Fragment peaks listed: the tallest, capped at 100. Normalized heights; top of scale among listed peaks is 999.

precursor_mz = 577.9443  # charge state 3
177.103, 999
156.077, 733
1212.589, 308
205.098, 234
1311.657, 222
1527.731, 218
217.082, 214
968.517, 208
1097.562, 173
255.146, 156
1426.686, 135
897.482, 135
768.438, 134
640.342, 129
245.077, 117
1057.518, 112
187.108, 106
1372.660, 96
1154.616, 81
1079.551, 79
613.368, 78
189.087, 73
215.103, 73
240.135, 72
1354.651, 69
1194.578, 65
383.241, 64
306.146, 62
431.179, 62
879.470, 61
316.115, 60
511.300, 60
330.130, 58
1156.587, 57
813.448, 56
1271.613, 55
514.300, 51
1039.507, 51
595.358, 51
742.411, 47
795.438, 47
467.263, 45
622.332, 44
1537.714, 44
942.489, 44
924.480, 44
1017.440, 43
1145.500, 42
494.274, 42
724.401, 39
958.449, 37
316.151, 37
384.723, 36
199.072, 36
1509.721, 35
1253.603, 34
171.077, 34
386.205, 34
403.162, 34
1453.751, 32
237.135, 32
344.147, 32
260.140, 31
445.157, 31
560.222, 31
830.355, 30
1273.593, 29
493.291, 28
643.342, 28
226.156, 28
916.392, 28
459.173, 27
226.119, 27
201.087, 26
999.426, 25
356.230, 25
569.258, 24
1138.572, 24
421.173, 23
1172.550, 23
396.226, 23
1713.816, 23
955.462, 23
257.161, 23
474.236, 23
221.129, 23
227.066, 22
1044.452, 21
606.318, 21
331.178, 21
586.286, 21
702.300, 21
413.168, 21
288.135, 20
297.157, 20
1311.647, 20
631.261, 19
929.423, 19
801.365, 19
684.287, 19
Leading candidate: GFTDVDEAEKEQKVH
Conf.: 99%
Molecular formula: C74H114N20O28
Precursor mass error: -0.0 ppm
Bonds covered: 13 of 14
From protein: 2-methoxy-6-polyprenyl-1,4-benzoquinol methylase, mitochondrial (coq-5, P34666)
Organism: Caenorhabditis elegans
Observed mass: 1730.811 Da
Order not fixed by the main ion series: G1-F2
Fragment matches: 156.077 (y1), 177.103 (a2), 187.108 (internal DV-CO), 189.087 (internal TD-CO), 199.072 (internal TD-H2O), 201.087 (internal EA), 205.098 (b2), 215.103 (internal DV), 217.082 (internal TD), 227.066 (internal DE-H2O), 237.135 (y2-H2O), 245.077 (internal DE), 255.146 (y2), 257.161 (internal QK), 288.135 (b3-H2O), 306.146 (b3), 316.115 (internal DEA), 316.151 (internal TDV), 330.130 (internal DVD), 344.147 (internal VDE), 356.230 (internal QKV), 383.241 (y3), 384.723 (y6²⁺), 386.205 (internal KEQ), 403.162 (b4-H2O), 421.173 (b4), 431.179 (internal TDVD), 445.157 (internal DEAE), 459.173 (internal DVDE), 493.291 (y4-H2O), 494.274 (y4-NH3), 511.300 (y4), 514.300 (internal KEQK), 622.332 (y5-H2O), 640.342 (y5), 768.438 (y6), 879.470 (y7-H2O), 897.482 (y7), 968.517 (y8), 1079.551 (y9-H2O), 1097.562 (y9), 1194.578 (y10-H2O), 1212.589 (y10), 1311.657 (y11), 1426.686 (y12), 1509.721 (y13-H2O), 1527.731 (y13)

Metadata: The sample derives from Caenorhabditis elegans. Recorded for this sample: strain: syp-4::ha(ie29); gfp::cosa-1(meIs8); genotype: HA-tagged SYP-4, GFP-tagged COSA-1; material: meiotic nuclei from germline; time: young adult (48 hours after L1); medium: peptone-enriched nematode growth medium with E. coli OP50; treatment: bait: anti-HA antibody (SYP-4::HA); extract: anti-HA immunoprecipitation, in-gel digestion. Digestion protease: chymotrypsin.